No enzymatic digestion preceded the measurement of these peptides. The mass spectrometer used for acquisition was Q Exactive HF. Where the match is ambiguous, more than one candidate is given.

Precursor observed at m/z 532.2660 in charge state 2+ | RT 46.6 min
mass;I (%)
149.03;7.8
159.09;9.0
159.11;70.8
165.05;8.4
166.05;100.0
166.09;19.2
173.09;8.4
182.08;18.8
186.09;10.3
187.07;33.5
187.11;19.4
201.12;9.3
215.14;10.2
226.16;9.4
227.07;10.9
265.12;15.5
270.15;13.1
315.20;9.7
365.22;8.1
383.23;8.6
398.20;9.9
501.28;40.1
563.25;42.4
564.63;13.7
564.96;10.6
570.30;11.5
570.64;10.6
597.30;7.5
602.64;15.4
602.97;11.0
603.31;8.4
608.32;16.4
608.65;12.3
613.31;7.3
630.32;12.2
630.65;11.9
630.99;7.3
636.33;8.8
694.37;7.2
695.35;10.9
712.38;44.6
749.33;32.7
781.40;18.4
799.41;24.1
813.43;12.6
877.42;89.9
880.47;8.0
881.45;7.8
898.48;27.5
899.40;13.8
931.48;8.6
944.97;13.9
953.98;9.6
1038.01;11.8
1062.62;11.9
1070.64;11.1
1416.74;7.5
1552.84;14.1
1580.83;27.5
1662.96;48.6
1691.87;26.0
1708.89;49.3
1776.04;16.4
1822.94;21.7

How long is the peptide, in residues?
Peptide length = 9 residues.

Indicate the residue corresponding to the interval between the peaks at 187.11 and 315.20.
The observed gap, 128.09, agrees with the residue mass of lysine (K), 128.09.

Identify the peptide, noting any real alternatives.
SVKWPNSVM[+15.9949]
Conf.: 0.99
Alternative assignments: none

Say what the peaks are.
| m/z | ion |
|---|---|
| 166.05 | y1 |
| 265.12 | y2 |
| 563.25 | y5 |
| 749.33 | y6 |
| 877.42 | y7 |
| 187.11 | b2 |
| 315.20 | b3 |
| 501.28 | b4 |
| 712.38 | b6 |
| 799.41 | b7 |
| 898.48 | b8 |
| 201.12 | y2-64 |
| 813.43 | y7-64 |
| 694.37 | b6-18 |
| 695.35 | b6-17 |
| 781.40 | b7-18 |
| 880.47 | b8-18 |
| 881.45 | b8-17 |
| 159.11 | a2 |
| 398.20 | int(PNSV) |
| 159.09 | imm W |

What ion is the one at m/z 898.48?
The ion at m/z 898.48 is b8, corresponding to the first 8 residues (SVKWPNSV), charge 1+.